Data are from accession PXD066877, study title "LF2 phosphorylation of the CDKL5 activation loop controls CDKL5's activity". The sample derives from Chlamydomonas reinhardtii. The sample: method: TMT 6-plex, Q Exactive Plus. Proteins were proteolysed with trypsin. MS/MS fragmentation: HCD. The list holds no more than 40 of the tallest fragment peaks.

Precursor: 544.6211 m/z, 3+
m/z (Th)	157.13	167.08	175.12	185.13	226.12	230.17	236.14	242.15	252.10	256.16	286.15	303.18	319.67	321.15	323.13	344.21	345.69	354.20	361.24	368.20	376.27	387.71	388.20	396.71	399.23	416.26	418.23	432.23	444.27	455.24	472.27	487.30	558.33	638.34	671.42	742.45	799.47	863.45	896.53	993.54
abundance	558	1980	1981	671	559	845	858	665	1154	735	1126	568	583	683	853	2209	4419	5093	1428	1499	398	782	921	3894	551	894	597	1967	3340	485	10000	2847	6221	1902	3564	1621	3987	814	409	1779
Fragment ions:
175.12,y1 +R
303.18,y2 +Q
416.26,y3 +L
487.30,y4 +A
558.33,y5 +A
671.42,y6 +L
742.45,y7 +A
799.47,y8 +G
896.53,y9 +P
344.21,b2 +(tmt)-GG
472.27,b3 +Q
286.15,y2-NH3
399.23,y3-NH3
455.24,b3-NH3
638.34,b5-H3PO4
863.45,b8-H3PO4
444.27,a3
157.13,AL-CO internal
185.13,AL internal
226.12,QP internal
242.15,LQ internal
256.16,ALA internal
230.17,tag ion
Rank 1: (tmt)-GGQPS(ph)PGALAALQR (prob. 99%)
Theoretical neutral mass: 1630.8395 Da | Mass error: +1.2 ppm | Cleavages seen: 11 of 13 | Protein: Uncharacterized protein (CHLRE_01g025400v5, A0A2K3E6E5) | Position in protein: 1542-1555